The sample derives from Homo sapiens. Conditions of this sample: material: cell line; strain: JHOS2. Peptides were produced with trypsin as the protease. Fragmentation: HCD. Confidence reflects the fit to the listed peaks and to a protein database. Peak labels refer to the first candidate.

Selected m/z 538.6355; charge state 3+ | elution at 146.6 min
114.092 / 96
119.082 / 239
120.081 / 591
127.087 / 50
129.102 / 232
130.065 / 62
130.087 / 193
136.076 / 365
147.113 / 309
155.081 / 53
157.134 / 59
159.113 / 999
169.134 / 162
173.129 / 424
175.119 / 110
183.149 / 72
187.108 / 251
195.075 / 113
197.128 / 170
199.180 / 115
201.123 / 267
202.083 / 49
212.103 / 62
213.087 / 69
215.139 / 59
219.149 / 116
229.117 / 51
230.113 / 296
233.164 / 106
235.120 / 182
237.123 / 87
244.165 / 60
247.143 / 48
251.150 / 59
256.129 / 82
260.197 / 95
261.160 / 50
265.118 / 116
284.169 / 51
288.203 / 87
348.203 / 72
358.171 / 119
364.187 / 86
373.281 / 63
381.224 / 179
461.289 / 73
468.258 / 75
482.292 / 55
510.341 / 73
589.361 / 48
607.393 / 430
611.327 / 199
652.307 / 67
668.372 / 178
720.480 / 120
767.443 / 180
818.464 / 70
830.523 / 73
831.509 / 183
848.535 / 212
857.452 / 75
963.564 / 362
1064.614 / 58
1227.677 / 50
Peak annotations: 147.113 y1 +K; 284.169 y2 +H; 381.224 y3 +P; 468.258 y4 +S; 668.372 y6 +SL; 767.443 y7 +V; 963.564 y9 +PV; 482.292 y9 2+; 1064.614 y10 +T; 1227.677 y11 +Y; 187.108 b2 +SV; 129.102 y1-H2O; 130.087 y1-NH3; 256.129 b3-H2O; 159.113 a2; 364.187 SIY internal; 136.076 imm(Y)
Top hit: SVSIYTPVVSLSPHK [confident]
PTMs: none
Theoretical neutral mass: 1612.8825 Da
Precursor mass error: +1.4 ppm
Cleavages seen: 10 of 14
Protein's organism: Homo sapiens
Precursor neutral mass: 1612.885 Da
Order not shown by the fragments: S1-V2, S3-I4, P7-V8, S10-L11